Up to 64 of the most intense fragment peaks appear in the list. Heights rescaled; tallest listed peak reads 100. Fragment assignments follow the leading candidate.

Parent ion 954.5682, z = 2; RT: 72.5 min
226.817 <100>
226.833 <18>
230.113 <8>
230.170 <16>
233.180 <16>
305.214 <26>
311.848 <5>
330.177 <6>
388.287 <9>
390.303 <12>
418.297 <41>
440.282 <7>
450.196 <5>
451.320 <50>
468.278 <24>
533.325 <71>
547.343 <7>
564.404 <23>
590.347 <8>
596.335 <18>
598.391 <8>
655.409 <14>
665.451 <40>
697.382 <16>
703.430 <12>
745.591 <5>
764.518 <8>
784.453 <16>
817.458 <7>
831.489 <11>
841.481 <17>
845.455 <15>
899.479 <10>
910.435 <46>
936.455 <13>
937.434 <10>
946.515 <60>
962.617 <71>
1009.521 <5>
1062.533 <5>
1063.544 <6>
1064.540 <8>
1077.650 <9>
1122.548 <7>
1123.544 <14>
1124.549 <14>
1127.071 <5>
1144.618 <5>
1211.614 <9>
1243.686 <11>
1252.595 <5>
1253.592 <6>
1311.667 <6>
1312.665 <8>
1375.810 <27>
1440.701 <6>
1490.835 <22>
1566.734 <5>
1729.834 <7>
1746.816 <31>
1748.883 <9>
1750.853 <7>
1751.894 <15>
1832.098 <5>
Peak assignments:
451.320  y1
564.404  y2
665.451  y3
764.518  y4
962.617  y6
1077.650  y7
1375.810  y10
1490.835  y11
418.297  b1
533.325  b2
590.347  b3
703.430  b4
831.489  b5
946.515  b6
1144.618  b8
1243.686  b9
390.303  a1
305.214  cleaved tag
First choice: [TMTpro]-IN[Deamidated]GLQDPTVTLK[TMTpro]
Confidence: 99%
Formula: C73[13C]14H148N16[15N]4O26
Monoisotopic mass: 1907.1225 Da
Error: -0.3 ppm
Source protein: Uncharacterized protein (Bd0674, Q6MQ13)
Protein's organism: Bdellovibrio bacteriovorus
Measured neutral mass: 1907.122 Da

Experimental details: Protein cleavage by trypsin. Instrument used: Orbitrap Fusion Lumos.